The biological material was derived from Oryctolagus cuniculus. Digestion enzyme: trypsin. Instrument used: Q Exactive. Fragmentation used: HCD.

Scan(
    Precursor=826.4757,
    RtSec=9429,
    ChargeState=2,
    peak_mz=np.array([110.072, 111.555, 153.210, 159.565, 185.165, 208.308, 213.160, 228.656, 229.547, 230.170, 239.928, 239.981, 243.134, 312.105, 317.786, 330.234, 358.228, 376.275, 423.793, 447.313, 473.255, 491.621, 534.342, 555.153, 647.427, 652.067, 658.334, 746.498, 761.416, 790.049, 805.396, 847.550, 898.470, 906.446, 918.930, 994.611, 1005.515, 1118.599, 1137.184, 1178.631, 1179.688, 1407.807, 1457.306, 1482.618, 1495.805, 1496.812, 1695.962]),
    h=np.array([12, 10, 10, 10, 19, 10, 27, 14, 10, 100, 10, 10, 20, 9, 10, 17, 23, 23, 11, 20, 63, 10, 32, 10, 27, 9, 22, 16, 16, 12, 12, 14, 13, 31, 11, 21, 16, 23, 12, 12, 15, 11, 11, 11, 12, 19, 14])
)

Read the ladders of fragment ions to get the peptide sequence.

Precursor m/z 826.4757 at 2+ works out to 1650.937 Da neutral mass.

Beginning at water plus a proton (19.018), read the y ions from the C-terminus:
y1 376.275: +357.257 = K(+229.16)
y2 447.313: +71.038 = A
y3 534.342: +87.029 = S
y4 647.427: +113.085 = L/I
y5 746.498: +99.071 = V
y6 847.550: +101.052 = T
y7 994.611: +147.061 = F
y9 1179.688: +185.077 = maybe A + N, or G + Q; order not shown
The gap from the last y ion to the whole peptide (MH+) is 472.26, which corresponds to maybe D + Q, or E + N, or G + W, after taking off the terminal +229.16; order not shown

b ladder (N-terminus first), start = proton (1.007):
b1 358.228: +357.221 = Q with the terminal +229.16
b2 473.255: +115.027 = D
b4 658.334: +185.079 = maybe A + N, or G + Q; order not shown
b5 805.396: +147.062 = F
b6 906.446: +101.050 = T
b7 1005.515: +99.069 = V
b8 1118.599: +113.084 = L/I
From the final b ion to the whole peptide (MH+ minus water): 515.33 = a gap (residues unknown)

So far the sequence reads [+229.1629]-QD[gap 185.079]FTVLSAK[+229.1629], with masses in place of the unread parts. Mass does not tell L from I, so L stands for either.

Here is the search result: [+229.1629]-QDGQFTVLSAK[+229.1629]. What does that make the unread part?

185.079: GQ, 185.080 by calculation
The whole peptide comes to 1650.935 Da, against 1650.937 measured.

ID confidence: secure
Interpreted peaks: 185.165: VL-CO internal, 213.160: VL internal, 230.170: intact tag, 330.234: a1, 358.228: b1, 376.275: y1, 447.313: y2, 473.255: b2, 534.342: y3, 647.427: y4, 658.334: b4, 746.498: y5, 805.396: b5, 847.550: y6, 906.446: b6, 994.611: y7, 1005.515: b7, 1118.599: b8, 1179.688: y9